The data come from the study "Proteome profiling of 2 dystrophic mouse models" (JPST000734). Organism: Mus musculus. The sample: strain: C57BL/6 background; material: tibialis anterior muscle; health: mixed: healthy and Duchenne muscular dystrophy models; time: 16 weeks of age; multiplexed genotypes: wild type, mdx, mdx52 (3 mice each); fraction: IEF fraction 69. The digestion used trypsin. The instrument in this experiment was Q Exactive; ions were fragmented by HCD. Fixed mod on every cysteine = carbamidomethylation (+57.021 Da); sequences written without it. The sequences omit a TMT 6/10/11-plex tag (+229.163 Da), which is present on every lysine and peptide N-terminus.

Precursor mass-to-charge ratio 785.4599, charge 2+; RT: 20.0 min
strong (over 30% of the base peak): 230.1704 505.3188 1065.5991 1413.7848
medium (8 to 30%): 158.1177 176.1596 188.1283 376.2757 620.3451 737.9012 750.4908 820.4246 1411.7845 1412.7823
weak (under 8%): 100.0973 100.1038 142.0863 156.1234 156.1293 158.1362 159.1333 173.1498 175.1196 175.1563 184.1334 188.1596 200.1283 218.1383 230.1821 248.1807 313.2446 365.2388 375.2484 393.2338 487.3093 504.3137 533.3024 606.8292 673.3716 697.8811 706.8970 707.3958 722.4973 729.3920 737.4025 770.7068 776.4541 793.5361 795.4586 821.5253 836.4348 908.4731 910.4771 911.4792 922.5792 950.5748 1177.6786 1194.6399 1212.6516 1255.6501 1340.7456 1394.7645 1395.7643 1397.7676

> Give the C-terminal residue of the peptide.
Lysine (K).

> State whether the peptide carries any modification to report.
None.

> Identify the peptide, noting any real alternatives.
YKAEDEK
Confidence: 0.99
Could also be: none close

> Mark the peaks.
y1 376.2757
y2 505.3188
y3 620.3451
y5 820.4246
y6 1177.6786
b1 393.2338
b2 750.4908
b3 821.5253
b4 950.5748
b5 1065.5991
b5++ 533.3024
b6 1194.6399
y2-H2O 487.3093
a1 365.2388
a2 722.4973
a3 793.5361
a4 922.5792
precursor-H2O++ 776.4541
int(KAED) 673.3716
tag ion 230.1704

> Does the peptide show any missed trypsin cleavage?
1, C-terminal to K2.

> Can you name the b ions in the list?
b1, b2, b3, b4, b5 and b6.